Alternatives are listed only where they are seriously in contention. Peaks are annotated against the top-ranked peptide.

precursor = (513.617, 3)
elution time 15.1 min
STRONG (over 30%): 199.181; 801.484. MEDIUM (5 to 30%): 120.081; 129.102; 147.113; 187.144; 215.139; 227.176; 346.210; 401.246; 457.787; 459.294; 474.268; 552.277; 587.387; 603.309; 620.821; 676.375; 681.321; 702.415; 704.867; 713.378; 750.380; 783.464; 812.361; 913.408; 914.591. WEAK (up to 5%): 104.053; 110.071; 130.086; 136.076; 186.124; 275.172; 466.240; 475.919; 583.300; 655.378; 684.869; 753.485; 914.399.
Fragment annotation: y1 (147.113); y2 (275.172); y4 (474.268); y5 (603.309); y6 (750.380); y10++ (620.821); y11++ (684.869); y12++ (713.378); y12+++ (475.919); y1-H2O (129.102); y1-NH3 (130.086); y12-NH3++ (704.867); imm F (120.081)
Peptide matches:
  IGKFNTKFEAQQK | confident, 99%
Elemental formula: C70H111N19O20
Calculated monoisotopic mass: 1537.8253 Da
Explained intensity: 22%
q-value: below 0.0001
Stretches of unproven order: F4-K7, A10-Q11
Likely interfering peptide: IIVDKIAQK, 2+, precursor 514.33. Ions: b2 (227.176); y3 (346.210); y4 (459.294); y5 (587.387); y6 (702.415); b7 (753.485); y7 (801.484)

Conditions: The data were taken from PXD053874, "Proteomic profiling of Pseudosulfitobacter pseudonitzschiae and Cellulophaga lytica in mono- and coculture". Species listed for the study: Cellulophaga lytica and Pseudosulfitobacter pseudonitzschiae. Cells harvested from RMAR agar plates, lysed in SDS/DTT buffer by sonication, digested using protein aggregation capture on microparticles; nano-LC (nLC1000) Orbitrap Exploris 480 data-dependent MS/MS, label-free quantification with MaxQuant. Recorded for this sample: material: cells from agar colonies; medium: RMAR agar (1.2% agar). Proteolysis: trypsin. The fragmentation method was HCD, and the measurements were made on Orbitrap Exploris 480.